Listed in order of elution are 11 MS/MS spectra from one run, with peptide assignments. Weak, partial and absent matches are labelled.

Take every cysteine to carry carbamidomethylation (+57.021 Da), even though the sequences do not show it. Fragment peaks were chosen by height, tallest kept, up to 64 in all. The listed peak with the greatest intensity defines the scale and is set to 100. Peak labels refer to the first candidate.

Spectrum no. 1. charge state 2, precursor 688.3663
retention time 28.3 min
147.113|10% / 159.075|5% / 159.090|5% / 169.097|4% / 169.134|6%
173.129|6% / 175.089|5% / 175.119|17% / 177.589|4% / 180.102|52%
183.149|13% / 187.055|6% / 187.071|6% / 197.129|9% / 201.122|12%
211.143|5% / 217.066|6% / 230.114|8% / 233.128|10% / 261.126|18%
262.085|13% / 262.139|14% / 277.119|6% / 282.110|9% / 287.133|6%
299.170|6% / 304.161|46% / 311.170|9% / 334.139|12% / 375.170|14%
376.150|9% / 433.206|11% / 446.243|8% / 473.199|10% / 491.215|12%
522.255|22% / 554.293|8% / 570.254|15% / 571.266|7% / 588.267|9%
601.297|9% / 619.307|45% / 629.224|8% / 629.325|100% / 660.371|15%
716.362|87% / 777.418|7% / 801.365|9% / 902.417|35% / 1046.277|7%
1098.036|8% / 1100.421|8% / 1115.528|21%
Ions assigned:
- 147.11: y1
- 211.14: b2-17
- 262.14: y2
- 334.14: int FEG
- 376.15: int PYD
- 433.21: int VFEG
- 473.20: int PPYD
- 522.26: y4
- 570.25: int PPPYD
- 601.30: y5-18
- 619.31: y5
- 660.37: b6
- 716.36: y6
Suggested sequence: KVFEGVPPPYDK
Confidence: 0.85
Other contenders: none close

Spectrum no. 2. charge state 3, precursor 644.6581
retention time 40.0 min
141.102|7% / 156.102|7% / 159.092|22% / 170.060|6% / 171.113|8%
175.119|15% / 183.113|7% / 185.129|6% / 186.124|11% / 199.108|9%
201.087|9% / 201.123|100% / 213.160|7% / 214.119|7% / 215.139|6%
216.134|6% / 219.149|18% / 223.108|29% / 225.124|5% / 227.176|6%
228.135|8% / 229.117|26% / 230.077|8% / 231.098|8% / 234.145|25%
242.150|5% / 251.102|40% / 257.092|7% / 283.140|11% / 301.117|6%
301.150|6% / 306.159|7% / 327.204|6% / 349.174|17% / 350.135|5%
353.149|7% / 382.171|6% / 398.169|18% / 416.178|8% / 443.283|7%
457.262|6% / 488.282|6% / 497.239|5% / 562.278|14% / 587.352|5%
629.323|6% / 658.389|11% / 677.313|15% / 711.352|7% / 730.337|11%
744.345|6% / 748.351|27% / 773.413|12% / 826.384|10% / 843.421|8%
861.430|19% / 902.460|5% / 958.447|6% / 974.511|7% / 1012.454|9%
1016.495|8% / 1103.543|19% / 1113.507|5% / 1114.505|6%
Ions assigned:
- 201.12: a2
- 216.13: y2-18
- 229.12: b2
- 234.15: y2
- 301.15: int DGK
- 306.16: b6-17^2+
- 349.17: y3
- 416.18: int DGKD
- 562.28: y5
- 677.31: y6
- 730.34: y7-18
- 748.35: y7
- 843.42: y8-18
- 861.43: y8
- 958.45: b9
- 974.51: y9
Suggested sequence: DIVDGKDSQILAN[Deamidated]NVDSK
Confidence: 0.85
Other contenders: none close

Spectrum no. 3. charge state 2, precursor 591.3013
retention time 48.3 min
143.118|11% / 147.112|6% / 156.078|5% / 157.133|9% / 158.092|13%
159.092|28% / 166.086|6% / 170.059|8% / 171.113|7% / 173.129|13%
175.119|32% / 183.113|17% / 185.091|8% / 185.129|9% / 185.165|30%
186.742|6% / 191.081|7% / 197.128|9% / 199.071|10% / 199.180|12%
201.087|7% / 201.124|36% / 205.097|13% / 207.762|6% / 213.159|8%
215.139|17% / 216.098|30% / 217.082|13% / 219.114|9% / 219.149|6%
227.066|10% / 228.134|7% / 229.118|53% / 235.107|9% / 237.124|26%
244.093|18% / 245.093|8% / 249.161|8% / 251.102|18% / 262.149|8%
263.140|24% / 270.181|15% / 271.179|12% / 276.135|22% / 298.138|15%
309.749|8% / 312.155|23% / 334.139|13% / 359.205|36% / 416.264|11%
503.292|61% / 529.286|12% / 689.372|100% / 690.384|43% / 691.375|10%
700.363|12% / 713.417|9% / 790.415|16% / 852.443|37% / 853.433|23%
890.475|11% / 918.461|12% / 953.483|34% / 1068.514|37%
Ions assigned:
- 158.09: y1-17
- 159.09: immonium W
- 175.12: y1
- 199.07: int DT-18
- 201.12: a2
- 216.10: int SQ
- 217.08: int DT
- 229.12: b2
- 271.18: y2-17
- 312.16: b3-18
- 416.26: y3
- 503.29: y4
- 689.37: y5
- 852.44: y6
- 953.48: y7
- 1068.51: y8
Suggested sequence: LDTYWSQLR
Confidence: 0.99
Other contenders: none close

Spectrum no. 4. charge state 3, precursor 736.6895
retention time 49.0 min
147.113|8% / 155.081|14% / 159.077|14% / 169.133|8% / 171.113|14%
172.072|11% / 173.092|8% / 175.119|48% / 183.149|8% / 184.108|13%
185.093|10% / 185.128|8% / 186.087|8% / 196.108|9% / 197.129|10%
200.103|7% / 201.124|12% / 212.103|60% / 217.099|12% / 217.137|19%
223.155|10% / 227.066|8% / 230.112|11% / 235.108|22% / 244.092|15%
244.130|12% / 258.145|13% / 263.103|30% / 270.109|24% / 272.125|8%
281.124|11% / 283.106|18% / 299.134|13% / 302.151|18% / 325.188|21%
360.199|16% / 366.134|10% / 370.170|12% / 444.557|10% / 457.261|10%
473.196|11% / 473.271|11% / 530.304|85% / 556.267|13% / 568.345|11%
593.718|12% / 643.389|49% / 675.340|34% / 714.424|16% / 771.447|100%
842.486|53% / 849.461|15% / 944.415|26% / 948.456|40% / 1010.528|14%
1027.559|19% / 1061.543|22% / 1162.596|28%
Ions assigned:
- 155.08: int AT-18
- 159.08: b2
- 171.11: int LG
- 173.09: int AT
- 175.12: y1
- 185.13: int AL
- 186.09: int GQ
- 200.10: int QA
- 212.10: b3-18
- 230.11: b3
- 360.20: y3
- 370.17: b5-18
- 530.30: y5
- 643.39: y6
- 714.42: y7
- 771.45: y8
- 842.49: y9
- 1027.56: y11
Suggested sequence: ASATGASYDIEN[Deamidated]GQAGALGLGQR
Confidence: 0.90
Other contenders: none close

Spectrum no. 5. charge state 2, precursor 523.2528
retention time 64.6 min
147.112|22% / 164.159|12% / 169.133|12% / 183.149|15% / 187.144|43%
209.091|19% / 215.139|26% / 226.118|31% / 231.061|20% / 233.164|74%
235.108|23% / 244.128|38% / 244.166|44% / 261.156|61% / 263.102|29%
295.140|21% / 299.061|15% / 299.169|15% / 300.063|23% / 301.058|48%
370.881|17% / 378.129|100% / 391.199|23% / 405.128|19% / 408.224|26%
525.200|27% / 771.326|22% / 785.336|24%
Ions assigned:
- 147.11: y1
- 233.16: a2
- 244.13: y2-17
- 261.16: b2
- 378.13: int FDD
- 391.20: y3-17
- 408.22: y3
- 525.20: int FDDF
- 785.34: b6
Suggested sequence: LFDDFFNK
Confidence: 0.95
Other contenders: none close

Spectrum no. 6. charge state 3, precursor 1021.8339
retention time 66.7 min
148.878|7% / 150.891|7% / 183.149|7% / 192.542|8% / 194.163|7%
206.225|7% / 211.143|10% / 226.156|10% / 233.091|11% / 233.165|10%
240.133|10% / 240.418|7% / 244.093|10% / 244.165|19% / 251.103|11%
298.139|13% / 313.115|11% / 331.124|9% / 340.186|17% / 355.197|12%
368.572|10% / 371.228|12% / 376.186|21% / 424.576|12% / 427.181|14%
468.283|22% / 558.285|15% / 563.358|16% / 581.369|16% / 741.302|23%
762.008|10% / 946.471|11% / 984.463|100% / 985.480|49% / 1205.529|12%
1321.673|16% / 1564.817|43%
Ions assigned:
- 226.16: y2-18
- 233.09: b2-18
- 244.17: y2
- 251.10: b2
- 298.14: int PAE
- 313.12: int SNE-18
- 331.12: int SNE
- 340.19: int PLE
- 355.20: y3-18
- 371.23: int LEK
- 376.19: int FID
- 427.18: int PAEE
- 468.28: int PLEK
- 558.29: y5
- 984.46: y9
- 1564.82: y14
Suggested sequence: YSSNEQDSIFIDVPLEKLPAEEGQEPK picked at isotope +1
Confidence: 0.60
Other contenders: none close

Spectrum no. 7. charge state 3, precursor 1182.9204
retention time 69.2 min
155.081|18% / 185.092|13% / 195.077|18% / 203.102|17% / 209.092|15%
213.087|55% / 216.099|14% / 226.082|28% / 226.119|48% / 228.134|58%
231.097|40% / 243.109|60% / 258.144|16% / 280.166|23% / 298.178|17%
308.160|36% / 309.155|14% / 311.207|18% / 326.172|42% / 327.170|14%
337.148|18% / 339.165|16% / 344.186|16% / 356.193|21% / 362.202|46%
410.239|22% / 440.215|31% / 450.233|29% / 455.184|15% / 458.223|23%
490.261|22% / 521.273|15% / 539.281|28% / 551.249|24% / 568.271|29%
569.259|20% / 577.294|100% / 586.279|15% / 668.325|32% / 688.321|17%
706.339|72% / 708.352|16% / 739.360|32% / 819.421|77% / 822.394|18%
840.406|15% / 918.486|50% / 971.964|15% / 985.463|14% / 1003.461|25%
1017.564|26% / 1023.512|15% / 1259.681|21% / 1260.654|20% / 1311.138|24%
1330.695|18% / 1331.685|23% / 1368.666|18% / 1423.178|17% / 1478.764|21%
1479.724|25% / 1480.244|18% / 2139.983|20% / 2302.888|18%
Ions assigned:
- 155.08: int PG
- 203.10: a2
- 213.09: b2-18
- 216.10: int SQ
- 226.12: int QP
- 228.13: int IN
- 231.10: b2
- 243.11: int NQ
- 258.14: y2-17
- 326.17: b3-18
- 344.19: b3
- 356.19: int INQ
- 362.20: y3
- 410.24: int PGALA
- 440.22: b4-18
- 458.22: b4
- 490.26: y4
- 539.28: int PGALAE
- 568.27: b5-18
- 569.26: b5-17
- 577.29: y5
- 586.28: b5
- 688.32: y6-18
- 706.34: y6
- 819.42: y7
- 918.49: y8
- 1017.56: y9
- 1260.65: y11
- 1311.14: y23^2+
- 1331.69: y12
- 1423.18: y26-17^2+
- 1478.76: y13
- 1480.24: y27^2+
Suggested sequence: ETINQPGALAEEATYINHNFAN[Deamidated]QVVIESQSQK picked at isotope +2
Confidence: 0.40
Other contenders: ETINQPGALAEEATYINHNFANQVVIESQSQK picked at isotope +3 0.40; ETINQPGALAEEATYINHNFANQ[Deamidated]VVIESQSQK picked at isotope +2 0.10

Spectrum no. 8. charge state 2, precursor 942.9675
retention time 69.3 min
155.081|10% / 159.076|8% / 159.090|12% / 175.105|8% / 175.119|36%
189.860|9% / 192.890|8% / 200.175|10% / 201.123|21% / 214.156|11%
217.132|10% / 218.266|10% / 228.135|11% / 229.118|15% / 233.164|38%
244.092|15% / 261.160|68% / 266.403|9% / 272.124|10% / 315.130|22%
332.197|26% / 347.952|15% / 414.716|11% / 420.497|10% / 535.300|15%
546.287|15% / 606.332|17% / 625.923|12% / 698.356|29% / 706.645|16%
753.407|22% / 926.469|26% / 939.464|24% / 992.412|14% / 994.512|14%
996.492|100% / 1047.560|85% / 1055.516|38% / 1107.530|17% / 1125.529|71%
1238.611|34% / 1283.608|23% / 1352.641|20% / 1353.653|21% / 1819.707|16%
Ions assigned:
- 175.12: y1
- 228.14: int NL
- 233.16: a2
- 244.09: int EN
- 261.16: b2
- 272.12: int AAE
- 315.13: int AEN
- 332.20: b3
- 535.30: y5
- 606.33: y6
- 753.41: y7
- 939.46: y9
- 996.49: y10
- 1107.53: y11-18
- 1125.53: y11
- 1238.61: y12
- 1352.64: y13
- 1353.65: y13 13C
Suggested sequence: LFAAENLEGGEFAGGFVR picked at isotope +1
Confidence: 0.98
Other contenders: none close

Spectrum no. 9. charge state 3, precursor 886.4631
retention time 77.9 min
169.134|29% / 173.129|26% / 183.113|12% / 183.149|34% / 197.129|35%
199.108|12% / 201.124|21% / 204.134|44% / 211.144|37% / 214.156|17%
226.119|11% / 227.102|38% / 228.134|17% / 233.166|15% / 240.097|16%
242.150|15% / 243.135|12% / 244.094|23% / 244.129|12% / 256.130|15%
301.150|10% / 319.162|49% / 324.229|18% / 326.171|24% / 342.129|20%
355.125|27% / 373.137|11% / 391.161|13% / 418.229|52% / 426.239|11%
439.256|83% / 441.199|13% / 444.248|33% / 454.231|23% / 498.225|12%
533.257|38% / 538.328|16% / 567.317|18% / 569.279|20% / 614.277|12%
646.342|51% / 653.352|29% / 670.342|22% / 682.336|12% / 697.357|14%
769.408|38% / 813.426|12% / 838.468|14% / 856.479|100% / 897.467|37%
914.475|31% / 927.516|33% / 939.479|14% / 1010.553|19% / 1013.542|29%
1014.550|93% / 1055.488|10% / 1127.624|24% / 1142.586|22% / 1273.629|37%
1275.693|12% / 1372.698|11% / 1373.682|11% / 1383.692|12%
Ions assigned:
- 173.13: a2
- 183.11: b2-18
- 183.15: int PL-28
- 199.11: int PE-28
- 201.12: b2
- 204.13: y2
- 211.14: int PL
- 214.16: int QI-28
- 227.10: int PE
- 228.13: int VQ
- 242.15: int QI
- 243.14: int IE
- 244.09: int QD
- 244.13: int KD
- 256.13: int SAP
- 301.15: y3-18
- 319.16: y3
- 324.23: int PLI
- 326.17: int PEV
- 342.13: int DPE
- 355.13: int EQD-18
- 373.14: int EQD
- 391.16: int QDF
- 418.23: y4
- 426.24: b4-18
- 439.26: int PLID
- 441.20: int DPEV
- 444.25: b4
- 454.23: int PEVQ
- 533.26: y5
- 538.33: int PLIDV
- 567.32: int PEVQI
- 646.34: y6
- 653.35: int PLIDVN[Deamidated]
- 670.34: b6
- 769.41: b7
- 838.47: y8-18
- 856.48: y8
- 897.47: b8
- 927.52: y9
- 1010.55: b9
- 1014.55: y10
- 1127.62: y11
- 1372.70: y13-17
Suggested sequence: SLKDPEVQIEQDFISAPLIDVN[Deamidated]GK picked at isotope +1
Confidence: 0.85
Other contenders: none close

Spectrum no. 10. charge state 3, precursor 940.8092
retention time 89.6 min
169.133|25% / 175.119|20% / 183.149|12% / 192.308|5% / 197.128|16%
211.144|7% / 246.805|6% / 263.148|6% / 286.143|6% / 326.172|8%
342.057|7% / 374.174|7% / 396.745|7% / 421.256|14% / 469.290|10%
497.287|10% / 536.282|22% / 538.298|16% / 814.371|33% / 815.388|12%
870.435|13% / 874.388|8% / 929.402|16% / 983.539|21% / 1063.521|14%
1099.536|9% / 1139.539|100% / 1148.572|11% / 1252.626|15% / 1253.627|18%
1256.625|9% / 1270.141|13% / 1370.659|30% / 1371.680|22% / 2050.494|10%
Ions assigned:
- 169.13: int PV-28
- 175.12: y1
- 183.15: int LP-28
- 197.13: int PV
- 211.14: int LP
- 326.17: int PLD
- 374.17: int PEF
- 421.26: y3
- 469.29: a4
- 497.29: b4
- 536.28: y4
- 814.37: y6
- 929.40: y7
- 983.54: b8
- 1139.54: y9
- 1252.63: y10
- 1253.63: y10 13C
- 1256.63: b11
- 1370.66: b12
Suggested sequence: IVFHPEFLN[Deamidated]SANPVLPLDYDDFVR picked at isotope +2
Confidence: 0.75
Other contenders: IVFHPEFLNSAN[Deamidated]PVLPLDYDDFVR picked at isotope +2 0.15

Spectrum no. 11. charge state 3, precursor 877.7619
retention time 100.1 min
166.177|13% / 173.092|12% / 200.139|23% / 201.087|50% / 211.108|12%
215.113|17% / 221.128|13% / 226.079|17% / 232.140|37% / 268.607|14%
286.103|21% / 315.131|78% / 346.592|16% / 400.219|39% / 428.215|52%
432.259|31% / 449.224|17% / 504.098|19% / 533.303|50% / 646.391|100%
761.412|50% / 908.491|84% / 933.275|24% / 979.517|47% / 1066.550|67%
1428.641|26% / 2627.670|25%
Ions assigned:
- 173.09: a2
- 201.09: b2
- 215.11: y2-17
- 232.14: y2
- 315.13: b3
- 400.22: a4
- 428.22: b4
- 432.26: y4
- 533.30: y5
- 646.39: y6
- 761.41: y7
- 908.49: y8
- 979.52: y9
- 1066.55: y10
Suggested sequence: AENIIVSDTFLDDMSAFDLTTVGR picked at isotope +1
Confidence: 0.90
Other contenders: none close

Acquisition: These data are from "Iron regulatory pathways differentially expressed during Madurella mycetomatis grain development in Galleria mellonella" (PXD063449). Taxon: Madurella mycetomatis. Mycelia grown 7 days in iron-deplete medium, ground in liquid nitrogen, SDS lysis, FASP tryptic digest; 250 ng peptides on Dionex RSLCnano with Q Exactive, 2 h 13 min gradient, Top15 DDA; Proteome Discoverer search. Recorded for this sample: strain: MM55; material: mycelia; treatment: iron limitation; time: 7 days; medium: iron-deplete yeast nitrogen base with glucose and glutamine, pH 6.5; extract: SDS lysate, FASP tryptic digest. The proteins were cleaved with trypsin. Instrument = Q Exactive; fragmentation = HCD.